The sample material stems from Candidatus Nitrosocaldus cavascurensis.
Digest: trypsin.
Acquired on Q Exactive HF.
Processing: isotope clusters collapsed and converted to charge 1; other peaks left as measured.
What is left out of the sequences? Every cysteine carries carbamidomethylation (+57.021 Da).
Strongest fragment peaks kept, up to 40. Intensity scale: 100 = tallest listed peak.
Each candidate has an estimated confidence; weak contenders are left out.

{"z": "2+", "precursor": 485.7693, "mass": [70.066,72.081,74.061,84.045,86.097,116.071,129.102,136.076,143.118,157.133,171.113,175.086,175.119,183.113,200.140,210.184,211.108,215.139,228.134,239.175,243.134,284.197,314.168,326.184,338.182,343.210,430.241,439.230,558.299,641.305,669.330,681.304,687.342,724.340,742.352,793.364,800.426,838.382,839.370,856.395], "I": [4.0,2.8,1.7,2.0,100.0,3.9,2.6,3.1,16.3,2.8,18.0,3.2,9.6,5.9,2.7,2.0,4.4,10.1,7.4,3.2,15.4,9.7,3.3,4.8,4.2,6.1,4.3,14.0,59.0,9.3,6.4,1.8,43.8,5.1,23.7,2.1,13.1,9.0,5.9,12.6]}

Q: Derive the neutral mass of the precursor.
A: (m/z − 1.00728) × 2 = 969.524 Da.

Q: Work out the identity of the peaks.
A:
* 175.119 = y1
* 343.210 = y3
* 430.241 = y4
* 558.299 = y6
* 687.342 = y7
* 800.426 = y8
* 171.113 = b2
* 284.197 = b3
* 326.184 = y3-NH3
* 669.330 = y7-H2O
* 143.118 = a2
* 215.139 = internal LE-CO
* 243.134 = internal LE
* 314.168 = internal LEA
* 70.066 = immonium P
* 84.045 = immonium E-H2O
* 86.097 = immonium L/I

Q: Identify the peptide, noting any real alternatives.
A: GLLEAGSPAR, secure

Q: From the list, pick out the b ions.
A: b2 and b3.

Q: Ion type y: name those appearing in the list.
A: y1, y3, y4, y6, y7 and y8.